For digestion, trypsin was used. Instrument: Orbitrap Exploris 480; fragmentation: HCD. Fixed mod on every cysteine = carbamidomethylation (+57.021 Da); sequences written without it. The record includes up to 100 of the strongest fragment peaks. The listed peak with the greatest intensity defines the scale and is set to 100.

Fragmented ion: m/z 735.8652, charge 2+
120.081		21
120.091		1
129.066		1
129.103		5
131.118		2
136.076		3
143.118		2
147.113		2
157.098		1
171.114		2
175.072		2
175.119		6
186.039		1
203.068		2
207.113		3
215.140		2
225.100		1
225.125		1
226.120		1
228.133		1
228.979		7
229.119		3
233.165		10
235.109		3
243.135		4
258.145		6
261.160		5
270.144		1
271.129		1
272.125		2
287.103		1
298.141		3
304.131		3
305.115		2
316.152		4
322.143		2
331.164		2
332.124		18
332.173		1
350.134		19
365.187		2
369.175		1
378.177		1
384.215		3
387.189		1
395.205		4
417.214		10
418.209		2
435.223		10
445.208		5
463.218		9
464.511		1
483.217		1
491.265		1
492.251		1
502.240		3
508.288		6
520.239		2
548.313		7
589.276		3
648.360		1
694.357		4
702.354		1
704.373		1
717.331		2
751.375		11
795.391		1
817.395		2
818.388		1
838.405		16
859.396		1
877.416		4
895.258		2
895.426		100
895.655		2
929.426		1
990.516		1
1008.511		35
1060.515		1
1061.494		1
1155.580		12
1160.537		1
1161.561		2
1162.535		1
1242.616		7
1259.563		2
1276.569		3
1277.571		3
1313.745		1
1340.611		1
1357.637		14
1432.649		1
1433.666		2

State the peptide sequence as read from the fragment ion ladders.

The precursor ion at m/z 735.8652 carries charge 2+, so its neutral mass is 1469.716 Da.

y series, reading in from the C-terminus, initial value water plus a proton (19.018):
y1 175.119: +156.101 = R
y3 395.205: +220.086 = possibly G + Y
y4 508.288: +113.083 = L/I
y? 694.357: +186.069 = possibly W, or A + D, or E + G
y? 751.375: +57.018 = G
y? 838.405: +87.030 = S
y? 895.426: +57.021 = G
y? 1008.511: +113.085 = L/I
y? 1155.580: +147.069 = F
y? 1242.616: +87.036 = S
y? 1357.637: +115.021 = perhaps D
From the final y ion to the full peptide (MH+): 113.09 = L/I

b ladder from the N-terminus, baseline proton = 1.007:
b2 229.119: +228.112 = possibly D + L/I, or E + V, or M + P
b3 316.152: +87.033 = S
b4 463.218: +147.066 = F

Together the steps give L[115.021 Da]SFLGSG[186.069 Da]L[220.086 Da]R, with each open stretch written as its mass. I and L are not distinguished.

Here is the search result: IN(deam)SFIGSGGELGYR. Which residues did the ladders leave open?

- N(deam): calculated 115.027, observed 115.021
- GE: calculated 186.064, observed 186.069
- GY: calculated 220.085, observed 220.086
Peptide mass: 1469.715 Da (calculated).

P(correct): 99%
Interpreted peaks: 120.081 immonium F | 136.076 immonium Y | 143.118 int IG-28 | 171.114 int IG | 175.072 int N(deam)S-28 | 175.119 y1 | 203.068 int N(deam)S | 207.113 int SF-28 | 215.140 int EL-28 | 225.125 int EL-18 | 229.119 b2 | 233.165 int FI-28 | 235.109 int SF | 243.135 int EL | 258.145 int IGS | 261.160 int FI | 298.141 b3-18 | 316.152 b3 | 332.124 int N(deam)SF-18 | 350.134 int N(deam)SF | 378.177 y3-17 | 395.205 y3 | 435.223 a4 | 445.208 b4-18 | 463.218 b4 | 491.265 y4-17 | 508.288 y4 | 694.357 y6 | 702.354 b7-18 | 751.375 y7 | 838.405 y8 | 877.416 y9-18 | 895.426 y9 | 1008.511 y10 | 1155.580 y11 | 1242.616 y12 | 1340.611 y13-17 | 1357.637 y13